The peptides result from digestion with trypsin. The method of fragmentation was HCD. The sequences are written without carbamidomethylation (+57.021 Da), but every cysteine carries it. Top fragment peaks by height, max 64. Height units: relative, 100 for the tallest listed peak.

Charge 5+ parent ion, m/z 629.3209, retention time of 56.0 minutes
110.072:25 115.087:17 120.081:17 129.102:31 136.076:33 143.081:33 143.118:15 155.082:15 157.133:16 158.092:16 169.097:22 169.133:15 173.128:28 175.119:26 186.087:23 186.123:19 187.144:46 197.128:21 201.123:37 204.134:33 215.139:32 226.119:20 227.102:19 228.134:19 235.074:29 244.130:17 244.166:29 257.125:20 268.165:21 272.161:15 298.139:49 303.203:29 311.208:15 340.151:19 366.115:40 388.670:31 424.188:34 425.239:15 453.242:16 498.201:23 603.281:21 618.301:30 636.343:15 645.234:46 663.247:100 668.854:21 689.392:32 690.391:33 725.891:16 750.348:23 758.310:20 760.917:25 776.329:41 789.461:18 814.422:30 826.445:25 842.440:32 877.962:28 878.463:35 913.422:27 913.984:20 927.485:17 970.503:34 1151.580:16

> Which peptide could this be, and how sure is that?
1. M(+15.99)SMPEALAAATINAAYALGKSHTHGSLEVGK, probability 95%

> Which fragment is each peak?
110.072: imm(H), 129.102: y1-H2O, 136.076: imm(Y), 186.123: y2-H2O, 204.134: y2, 226.119: int(AAT-H2O), 235.074: b2, 244.130: int(AAT), 257.125: int(NAA), 298.139: int(PEA), 303.203: y3, 366.115: b3, 645.234: b6-H2O, 663.247: b6, 668.854: y13^2+, 689.392: y7, 758.310: b7-H2O, 760.917: y15^2+, 776.329: b7, 826.445: y8, 842.440: y16^2+, 877.962: y17^2+, 878.463: y17^2+ isotope, 927.485: y9, 970.503: y19^2+, 1151.580: y11

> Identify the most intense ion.
Peak at m/z 663.247, assigned b6: the first 6 residues (MSMPEA), charge 1+.

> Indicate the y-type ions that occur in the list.
y2, y3, y7, y8, y9, y11, y13, y15, y16, y17 and y19.

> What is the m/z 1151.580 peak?
m/z: 1151.580 | Ion: y11 | Description: the last 11 residues (SHTHGSLEVGK), charge 1+